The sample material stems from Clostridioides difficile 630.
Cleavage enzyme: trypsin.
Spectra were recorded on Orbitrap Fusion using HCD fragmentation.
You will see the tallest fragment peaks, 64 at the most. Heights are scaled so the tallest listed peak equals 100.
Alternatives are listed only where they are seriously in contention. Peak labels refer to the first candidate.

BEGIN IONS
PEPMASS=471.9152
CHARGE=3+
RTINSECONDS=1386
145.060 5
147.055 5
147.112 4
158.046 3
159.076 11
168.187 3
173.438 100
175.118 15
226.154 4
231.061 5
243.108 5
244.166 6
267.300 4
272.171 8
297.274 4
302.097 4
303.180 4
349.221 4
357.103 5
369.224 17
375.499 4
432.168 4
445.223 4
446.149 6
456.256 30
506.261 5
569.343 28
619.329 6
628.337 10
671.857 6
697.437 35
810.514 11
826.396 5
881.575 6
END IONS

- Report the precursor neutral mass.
  Neutral mass: 1412.724 Da; formula: (m/z − 1.00728) × 3.

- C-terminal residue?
  It is arginine (R).

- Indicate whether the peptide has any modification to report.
  No modification to report.

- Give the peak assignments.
  175.118 is y(1); 272.171 is y(2); 369.224 is y(3); 456.256 is y(4); 569.343 is y(5); 697.437 is y(6); 349.221 is y(6)(2+); 810.514 is y(7); 628.337 is y(12)(2+); 671.857 is y(13)(2+); 159.076 is b(2); 619.329 is y(12)-H2O(2+); 145.060 is internal SG; 231.061 is internal DD; 302.097 is internal DDA

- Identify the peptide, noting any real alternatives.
  ASGSDDAIKLSPPR (prob. 0.99)